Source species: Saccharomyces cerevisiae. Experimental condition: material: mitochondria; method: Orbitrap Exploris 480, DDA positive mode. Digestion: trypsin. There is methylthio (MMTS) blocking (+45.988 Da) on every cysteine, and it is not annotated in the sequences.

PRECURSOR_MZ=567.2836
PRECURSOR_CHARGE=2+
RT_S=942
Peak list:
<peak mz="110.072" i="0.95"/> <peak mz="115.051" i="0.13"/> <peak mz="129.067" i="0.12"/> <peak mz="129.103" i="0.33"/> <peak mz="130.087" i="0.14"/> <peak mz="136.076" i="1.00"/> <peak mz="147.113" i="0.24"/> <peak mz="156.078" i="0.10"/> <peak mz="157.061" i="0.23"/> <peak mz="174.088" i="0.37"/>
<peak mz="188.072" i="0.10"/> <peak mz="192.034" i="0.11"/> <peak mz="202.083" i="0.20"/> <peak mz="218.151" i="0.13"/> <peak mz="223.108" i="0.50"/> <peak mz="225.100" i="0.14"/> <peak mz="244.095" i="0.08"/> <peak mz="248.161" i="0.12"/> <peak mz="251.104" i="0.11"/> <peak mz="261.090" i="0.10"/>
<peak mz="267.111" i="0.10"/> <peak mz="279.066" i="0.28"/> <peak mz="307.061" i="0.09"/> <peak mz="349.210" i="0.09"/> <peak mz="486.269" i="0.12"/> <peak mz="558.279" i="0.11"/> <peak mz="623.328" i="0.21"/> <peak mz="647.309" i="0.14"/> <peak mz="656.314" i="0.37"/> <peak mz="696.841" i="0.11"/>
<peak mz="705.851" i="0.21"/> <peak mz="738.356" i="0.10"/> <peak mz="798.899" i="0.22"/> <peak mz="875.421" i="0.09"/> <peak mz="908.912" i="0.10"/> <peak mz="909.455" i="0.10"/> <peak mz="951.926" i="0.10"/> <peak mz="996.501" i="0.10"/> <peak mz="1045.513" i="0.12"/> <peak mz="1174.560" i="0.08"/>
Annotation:
- imm. H, 110.072
- y(1)-H2O+, 129.103
- y(1)-NH3+, 130.087
- y(1)+, 147.113
- y(2)+, 218.151
- b(2)+, 225.100
- precursor-H2O++, 558.279
- y(8)+, 909.455
- y(9)+, 996.501
What it could be: {"HSISFQTDAK": "fairly confident, 90%"}
Error: +1.2 ppm; Backbone bonds with an ion: 4 of 9; Taxon: Saccharomyces cerevisiae; Order not fixed by the main ion series: I3-D8